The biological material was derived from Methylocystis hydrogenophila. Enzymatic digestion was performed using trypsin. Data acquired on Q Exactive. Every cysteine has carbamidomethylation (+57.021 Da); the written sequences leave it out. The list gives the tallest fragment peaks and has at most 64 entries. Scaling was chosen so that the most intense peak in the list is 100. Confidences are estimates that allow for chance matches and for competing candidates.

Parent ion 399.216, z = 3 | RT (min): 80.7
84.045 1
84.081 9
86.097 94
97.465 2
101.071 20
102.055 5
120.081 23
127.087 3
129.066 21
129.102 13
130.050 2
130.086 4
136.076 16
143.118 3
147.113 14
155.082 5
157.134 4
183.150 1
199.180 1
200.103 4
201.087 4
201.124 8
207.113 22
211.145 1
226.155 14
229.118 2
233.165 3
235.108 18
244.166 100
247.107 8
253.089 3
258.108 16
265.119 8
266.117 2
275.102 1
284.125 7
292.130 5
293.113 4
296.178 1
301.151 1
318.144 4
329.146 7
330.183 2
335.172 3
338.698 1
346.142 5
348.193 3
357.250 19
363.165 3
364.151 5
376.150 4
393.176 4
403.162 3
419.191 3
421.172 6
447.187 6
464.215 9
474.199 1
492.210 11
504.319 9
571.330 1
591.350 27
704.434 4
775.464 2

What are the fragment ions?
147.113 y(1), 244.166 y(2), 357.250 y(3), 504.319 y(4), 591.350 y(5), 296.178 y(5)(2+), 704.434 y(6), 775.464 y(7), 129.066 b(2), 258.108 b(3), 421.172 b(4), 492.210 b(5), 129.102 y(1)-18, 130.086 y(1)-17, 226.155 y(2)-18, 403.162 b(4)-18, 474.199 b(5)-18, 101.071 a(2), 393.176 a(4), 464.215 a(5), 183.150 int. LP-28, 201.087 int. AE, 201.124 int. IS, 207.113 int. YA-28, 211.145 int. LP, 235.108 int. YA, 265.119 int. EY-28, 275.102 int. EY-18, 293.113 int. EY, 346.142 int. AEY-18, 348.193 int. YAI, 364.151 int. AEY, 84.045 imm E-18, 84.081 imm K-17, 86.097 imm L/I, 102.055 imm E, 120.081 imm F, 136.076 imm Y

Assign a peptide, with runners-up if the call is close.
GAEYAISFLPK
Reliability: 0.99
Runners-up: none in contention

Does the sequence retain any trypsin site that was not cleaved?
Missed cleavages: none.

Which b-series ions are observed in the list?
b2, b3, b4 and b5.

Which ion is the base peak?
m/z 244.166 is labelled y(2), which refers to the last 2 residues (PK), charge 1+.